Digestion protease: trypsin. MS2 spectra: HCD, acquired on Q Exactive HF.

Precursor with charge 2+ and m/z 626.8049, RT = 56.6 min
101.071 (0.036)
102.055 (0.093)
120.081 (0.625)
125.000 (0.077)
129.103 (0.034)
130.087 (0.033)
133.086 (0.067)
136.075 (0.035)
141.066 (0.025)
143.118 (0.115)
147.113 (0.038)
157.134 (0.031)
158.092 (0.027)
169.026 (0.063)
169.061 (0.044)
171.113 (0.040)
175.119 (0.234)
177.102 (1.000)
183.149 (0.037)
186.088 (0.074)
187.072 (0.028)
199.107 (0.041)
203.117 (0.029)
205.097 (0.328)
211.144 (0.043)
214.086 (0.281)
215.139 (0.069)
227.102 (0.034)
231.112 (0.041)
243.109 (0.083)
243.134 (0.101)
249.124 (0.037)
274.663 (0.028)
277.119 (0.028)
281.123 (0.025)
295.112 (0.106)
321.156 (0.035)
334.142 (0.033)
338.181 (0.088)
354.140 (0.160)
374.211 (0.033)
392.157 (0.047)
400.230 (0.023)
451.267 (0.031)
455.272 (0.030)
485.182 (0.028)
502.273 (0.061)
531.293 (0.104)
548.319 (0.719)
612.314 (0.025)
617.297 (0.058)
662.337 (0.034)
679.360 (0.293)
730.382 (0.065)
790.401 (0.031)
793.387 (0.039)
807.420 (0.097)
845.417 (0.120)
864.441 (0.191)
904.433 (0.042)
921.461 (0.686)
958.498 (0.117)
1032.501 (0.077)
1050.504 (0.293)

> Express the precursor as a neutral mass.
It comes to 1251.595 Da, via (m/z − 1.00728) × 2.

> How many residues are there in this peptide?
10 residues long.

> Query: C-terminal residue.
Arginine, i.e. R.

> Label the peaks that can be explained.
| m/z | ion |
|---|---|
| 175.119 | y1 +R |
| 374.211 | y3 +AQ |
| 502.273 | y4 +Q |
| 617.297 | y5 +D |
| 730.382 | y6 +I |
| 845.417 | y7 +D |
| 958.498 | y8 +I |
| 295.112 | b2 +FM(+15.99) |
| 158.092 | y1-NH3 |
| 231.112 | b2-CH4SO |
| 101.071 | immonium Q |
| 120.081 | immonium F |

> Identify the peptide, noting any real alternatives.
FM(+15.99)IDIDQAQR
Probability: 99%

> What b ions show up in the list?
b2.

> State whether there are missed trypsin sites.
No missed cleavages.

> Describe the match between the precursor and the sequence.
By calculation the m/z is 626.8032, which means an error of +2.8 ppm.